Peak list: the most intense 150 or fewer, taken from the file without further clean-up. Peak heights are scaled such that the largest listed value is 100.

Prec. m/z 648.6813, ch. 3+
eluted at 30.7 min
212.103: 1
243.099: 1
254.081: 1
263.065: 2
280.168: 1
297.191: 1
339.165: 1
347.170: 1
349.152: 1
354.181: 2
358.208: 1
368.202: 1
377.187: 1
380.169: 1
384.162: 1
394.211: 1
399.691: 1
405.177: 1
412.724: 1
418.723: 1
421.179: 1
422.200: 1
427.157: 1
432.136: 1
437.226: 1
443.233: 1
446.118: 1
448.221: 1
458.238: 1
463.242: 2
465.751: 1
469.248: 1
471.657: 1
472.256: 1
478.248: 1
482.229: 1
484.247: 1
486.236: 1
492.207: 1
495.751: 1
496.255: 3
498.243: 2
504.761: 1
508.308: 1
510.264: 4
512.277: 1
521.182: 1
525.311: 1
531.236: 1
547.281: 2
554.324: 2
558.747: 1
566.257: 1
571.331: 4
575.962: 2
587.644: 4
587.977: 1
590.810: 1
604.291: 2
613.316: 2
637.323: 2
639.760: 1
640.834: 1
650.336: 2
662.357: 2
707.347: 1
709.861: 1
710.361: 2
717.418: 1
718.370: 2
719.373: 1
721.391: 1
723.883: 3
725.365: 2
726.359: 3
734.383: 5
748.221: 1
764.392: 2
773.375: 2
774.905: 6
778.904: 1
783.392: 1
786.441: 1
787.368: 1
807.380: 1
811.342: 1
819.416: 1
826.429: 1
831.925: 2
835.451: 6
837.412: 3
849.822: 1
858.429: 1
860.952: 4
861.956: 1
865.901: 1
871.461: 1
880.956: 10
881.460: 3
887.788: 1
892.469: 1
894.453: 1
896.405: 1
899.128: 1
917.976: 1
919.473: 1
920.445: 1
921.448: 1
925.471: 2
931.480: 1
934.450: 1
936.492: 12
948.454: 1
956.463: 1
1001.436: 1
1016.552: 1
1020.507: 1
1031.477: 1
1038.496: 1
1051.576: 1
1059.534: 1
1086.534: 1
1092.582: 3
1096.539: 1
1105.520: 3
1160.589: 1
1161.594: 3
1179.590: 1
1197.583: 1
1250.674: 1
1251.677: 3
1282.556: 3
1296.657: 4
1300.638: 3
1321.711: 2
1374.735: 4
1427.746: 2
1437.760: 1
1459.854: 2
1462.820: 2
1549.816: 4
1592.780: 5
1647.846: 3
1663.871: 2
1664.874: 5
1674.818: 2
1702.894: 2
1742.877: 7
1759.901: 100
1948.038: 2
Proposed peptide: AIPNLNAASGVTTYGRPNK
Posterior probability: 99%
Runners-up: -
Molecular formula: C84H138N26O27 | Calculated monoisotopic mass: 1943.0225 Da | Precursor mass error: -0.2 ppm | Bond coverage: 13 of 18 | Protein: RagB/SusD domain protein (Fjoh_3126, A5FF76) | Residues whose order the peaks leave open: A1-I2, G10-V11, G15-R16, P17-K19
Annotation: 358.208 is y3 +PNK, 571.331 is y5 +GR, 734.383 is y6 +Y, 835.451 is y7 +T, 936.492 is y8 +T, 1092.582 is y10 +GV, 1179.590 is y11 +S, 1250.674 is y12 +A, 1321.711 is y13 +A, 718.370 is y14++ +N, 774.905 is y15++ +L, 831.925 is y16++ +N, 1759.901 is y17 +P, 919.473 is y8-NH3, 1161.594 is y11-H2O, 709.861 is y14-NH3++, 1742.877 is y17-NH3, 871.461 is y17-H2O++, 892.469 is b10-NH3, 212.103 is PN internal, 368.202 is RPN internal, 510.264 is PNLNA internal

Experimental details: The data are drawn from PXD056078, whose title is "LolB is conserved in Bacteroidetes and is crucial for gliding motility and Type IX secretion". The biological source of the sample is Flavobacterium johnsoniae. Digestion of the proteins employed trypsin. Spectrometer: timsTOF Pro.